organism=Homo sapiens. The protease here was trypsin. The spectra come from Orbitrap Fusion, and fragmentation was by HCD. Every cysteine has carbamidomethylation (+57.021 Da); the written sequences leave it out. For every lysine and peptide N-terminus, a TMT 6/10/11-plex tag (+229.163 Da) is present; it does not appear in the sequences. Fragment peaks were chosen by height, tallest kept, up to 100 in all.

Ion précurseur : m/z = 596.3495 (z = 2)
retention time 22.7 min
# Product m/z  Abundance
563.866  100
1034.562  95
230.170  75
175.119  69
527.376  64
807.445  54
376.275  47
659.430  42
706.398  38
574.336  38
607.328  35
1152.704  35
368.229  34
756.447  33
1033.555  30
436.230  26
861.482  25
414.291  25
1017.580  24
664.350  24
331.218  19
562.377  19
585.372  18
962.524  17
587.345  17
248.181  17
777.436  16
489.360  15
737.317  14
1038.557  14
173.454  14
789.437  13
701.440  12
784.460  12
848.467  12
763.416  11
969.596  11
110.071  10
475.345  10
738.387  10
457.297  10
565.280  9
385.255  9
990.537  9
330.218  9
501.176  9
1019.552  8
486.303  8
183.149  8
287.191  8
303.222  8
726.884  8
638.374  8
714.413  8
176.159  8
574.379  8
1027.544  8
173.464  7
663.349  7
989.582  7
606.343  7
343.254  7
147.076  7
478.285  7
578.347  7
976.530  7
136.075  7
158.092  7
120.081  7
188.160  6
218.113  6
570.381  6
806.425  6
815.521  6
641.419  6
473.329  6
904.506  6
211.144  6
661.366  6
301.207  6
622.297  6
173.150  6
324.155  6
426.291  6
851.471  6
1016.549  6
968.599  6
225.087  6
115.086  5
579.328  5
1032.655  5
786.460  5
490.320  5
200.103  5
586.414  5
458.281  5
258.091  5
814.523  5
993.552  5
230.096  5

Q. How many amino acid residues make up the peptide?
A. It contains 8 residues.

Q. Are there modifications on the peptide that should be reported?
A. No modification to report.

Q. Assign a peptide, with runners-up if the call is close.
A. TFEVTPIR
Est. probability: 99%
Close rivals: none

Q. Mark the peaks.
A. immonium F = 120.081, y1-NH3 = 158.092, y1 = 175.119, cleaved tag = 230.170, a1 = 303.222, b1 = 331.218, y3-NH3 = 368.229, y3 = 385.255, b2 = 478.285, y4 = 486.303, a3 = 579.328, y5 = 585.372, precursor-H2O++ = 587.345, b3 = 607.328, b4 = 706.398, y6 = 714.413, b5-H2O = 789.437, b5 = 807.445, y7 = 861.482, b6 = 904.506, a7 = 989.582, b7 = 1017.580
Probably mixed in: AILPCQDTPSVK (3+), giving y1 = 376.275, b2 = 414.291, y2 = 475.345, b3 = 527.376, y3 = 562.377, y4 = 659.430, b5 = 784.460, b7 = 1027.544